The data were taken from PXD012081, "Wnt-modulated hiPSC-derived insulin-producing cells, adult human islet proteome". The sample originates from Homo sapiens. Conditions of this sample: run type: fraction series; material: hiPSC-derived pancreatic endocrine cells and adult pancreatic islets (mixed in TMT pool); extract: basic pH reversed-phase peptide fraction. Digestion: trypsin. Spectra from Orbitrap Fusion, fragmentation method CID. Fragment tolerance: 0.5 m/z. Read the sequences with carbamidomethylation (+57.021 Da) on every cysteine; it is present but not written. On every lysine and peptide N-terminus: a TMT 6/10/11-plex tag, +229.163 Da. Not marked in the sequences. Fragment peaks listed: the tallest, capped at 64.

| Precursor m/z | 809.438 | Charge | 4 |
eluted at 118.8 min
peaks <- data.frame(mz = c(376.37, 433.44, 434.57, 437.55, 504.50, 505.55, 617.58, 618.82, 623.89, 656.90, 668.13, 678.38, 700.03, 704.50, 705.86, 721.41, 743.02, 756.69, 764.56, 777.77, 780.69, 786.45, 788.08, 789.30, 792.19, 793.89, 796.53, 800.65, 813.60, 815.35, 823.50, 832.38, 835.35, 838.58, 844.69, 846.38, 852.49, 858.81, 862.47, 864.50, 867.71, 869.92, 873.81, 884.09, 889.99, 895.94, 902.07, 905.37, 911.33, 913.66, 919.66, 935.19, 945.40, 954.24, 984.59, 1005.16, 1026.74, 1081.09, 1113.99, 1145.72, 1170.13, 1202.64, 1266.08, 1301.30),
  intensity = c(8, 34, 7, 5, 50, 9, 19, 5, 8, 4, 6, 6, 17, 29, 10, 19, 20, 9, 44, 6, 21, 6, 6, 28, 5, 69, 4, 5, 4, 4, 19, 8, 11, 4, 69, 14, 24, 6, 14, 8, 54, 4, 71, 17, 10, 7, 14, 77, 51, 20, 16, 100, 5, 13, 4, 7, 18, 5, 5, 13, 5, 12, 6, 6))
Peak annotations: y1 376.37, y2 433.44, y2 isotope 434.57, b6 2+ 437.55, y3 504.50, y3 isotope 505.55, y4 617.58, b10 2+ 700.03, y5 704.50, b14 3+ 721.41, b11 2+ 756.69, b17 3+ 844.69, y11 2+ 862.47, b18 3+ 873.81, b19 3+ 911.33, b12 2+ 935.19, b21 3+ 954.24, b15 2+ 1145.72
Top candidate: SRAEAESM[Oxidation]YQIKYEELQSLAGK (99%)
Mods: oxidation on M8 | Theoretical neutral mass: 3233.7211 Da | Cleavages seen: 11 of 21 | Protein match: Keratin, type II cytoskeletal 8 (KRT8, P05787) | Position in protein: 274-295 | Residues whose order the peaks leave open: S1-E6, S7-Q10, Y13-E14, L16-Q17